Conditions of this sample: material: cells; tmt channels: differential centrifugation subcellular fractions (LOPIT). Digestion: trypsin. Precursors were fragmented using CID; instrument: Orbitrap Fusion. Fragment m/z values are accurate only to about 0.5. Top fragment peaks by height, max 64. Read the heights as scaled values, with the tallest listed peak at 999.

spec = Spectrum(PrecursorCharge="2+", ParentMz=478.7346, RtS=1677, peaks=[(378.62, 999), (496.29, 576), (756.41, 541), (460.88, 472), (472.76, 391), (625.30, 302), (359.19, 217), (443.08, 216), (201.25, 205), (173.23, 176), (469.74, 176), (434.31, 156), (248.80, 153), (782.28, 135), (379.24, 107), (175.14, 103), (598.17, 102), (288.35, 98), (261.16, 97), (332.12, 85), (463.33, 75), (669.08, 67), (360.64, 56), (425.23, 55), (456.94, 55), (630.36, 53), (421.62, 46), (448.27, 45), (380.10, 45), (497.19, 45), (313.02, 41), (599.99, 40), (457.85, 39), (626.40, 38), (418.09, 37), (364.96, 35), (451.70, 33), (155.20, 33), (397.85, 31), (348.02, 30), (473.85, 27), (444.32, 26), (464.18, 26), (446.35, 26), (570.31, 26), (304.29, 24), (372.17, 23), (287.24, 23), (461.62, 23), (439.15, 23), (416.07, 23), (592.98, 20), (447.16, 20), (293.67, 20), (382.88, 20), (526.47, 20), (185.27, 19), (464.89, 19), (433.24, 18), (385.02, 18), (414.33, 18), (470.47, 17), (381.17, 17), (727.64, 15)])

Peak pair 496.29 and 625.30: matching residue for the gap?
The residue mass of glutamate (E) is 129.04, which matches the gap of 129.01.

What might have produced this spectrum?
AEMEHALR (almost certain, 99%)

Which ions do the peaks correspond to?
  378.62 y6^2+
  496.29 y4
  756.41 y6
  625.30 y5
  359.19 y3
  443.08 b4-H2O or y7^2+
  201.25 b2
  469.74 precursor-H2O^2+
  434.31 y7-H2O^2+
  248.80 y4^2+
  782.28 b7
  175.14 y1
  598.17 b5
  288.35 y2
  332.12 b3
  497.19 y4 M+1
  626.40 y5 M+1